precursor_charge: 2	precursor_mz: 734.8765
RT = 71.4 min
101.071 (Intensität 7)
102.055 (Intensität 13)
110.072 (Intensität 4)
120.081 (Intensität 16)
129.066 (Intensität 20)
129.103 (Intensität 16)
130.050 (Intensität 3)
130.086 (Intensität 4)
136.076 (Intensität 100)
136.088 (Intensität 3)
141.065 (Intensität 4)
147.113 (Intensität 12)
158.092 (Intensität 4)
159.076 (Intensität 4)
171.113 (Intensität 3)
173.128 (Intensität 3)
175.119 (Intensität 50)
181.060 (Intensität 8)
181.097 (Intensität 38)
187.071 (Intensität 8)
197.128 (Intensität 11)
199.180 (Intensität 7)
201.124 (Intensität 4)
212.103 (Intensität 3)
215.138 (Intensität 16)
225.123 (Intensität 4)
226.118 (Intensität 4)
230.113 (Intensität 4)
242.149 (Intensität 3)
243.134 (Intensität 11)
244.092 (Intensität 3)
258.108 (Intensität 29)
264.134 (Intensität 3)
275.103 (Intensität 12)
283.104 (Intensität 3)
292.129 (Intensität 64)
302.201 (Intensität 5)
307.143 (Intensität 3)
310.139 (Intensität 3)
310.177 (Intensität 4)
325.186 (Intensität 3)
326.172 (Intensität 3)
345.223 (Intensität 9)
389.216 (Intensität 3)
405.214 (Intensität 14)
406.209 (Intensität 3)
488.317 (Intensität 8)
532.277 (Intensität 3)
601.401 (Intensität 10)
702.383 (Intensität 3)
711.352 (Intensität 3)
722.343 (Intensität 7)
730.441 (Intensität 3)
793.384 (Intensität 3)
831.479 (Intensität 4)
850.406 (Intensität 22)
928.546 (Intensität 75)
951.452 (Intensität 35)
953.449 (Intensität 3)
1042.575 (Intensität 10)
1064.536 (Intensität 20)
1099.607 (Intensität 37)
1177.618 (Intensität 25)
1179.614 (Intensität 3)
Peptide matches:
* YQLLTGAGFEVDR [0.99]
Elemental formula: C66H101N17O21 | Calculated monoisotopic mass: 1467.7358 Da | Precursor mass error: +1.8 ppm | Explained intensity: 57% | Bond coverage: 9 of 12 | From protein: PsbP C-terminal domain-containing protein (PTTT1_LOCUS44859, A0A8J9T4G4) | Residues: 240-252 | Protein's organism: Phaeodactylum tricornutum | Measured neutral mass: 1467.738 Da | Order taken from the database: Y1-Q2, G8-E10
Labelled peaks: y1 175.119, y3 389.216, y6 722.343, y7 793.384, y8 850.406, y9 951.452, y10 1064.536, y11 1177.618, b2 292.129, b3 405.214, b11 1179.614, y1-NH3 158.092, b2-NH3 275.103, a2 264.134, internal GA 129.066, internal TG-H2O 141.065, internal TG 159.076, internal LT-H2O 197.128, internal TGA-H2O 212.103, internal LT 215.138, internal TGA 230.113, internal QL 242.149, imm Q 101.071, imm E 102.055, imm F 120.081, imm Y 136.076

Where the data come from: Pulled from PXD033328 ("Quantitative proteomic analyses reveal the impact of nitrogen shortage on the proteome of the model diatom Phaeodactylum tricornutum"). The sample comes from Phaeodactylum tricornutum. The sample: strain: Pt1 CCMP2561; material: cells; time: 7 days. Proteins were digested with trypsin. Fragmentation: HCD; instrument: Q Exactive HF.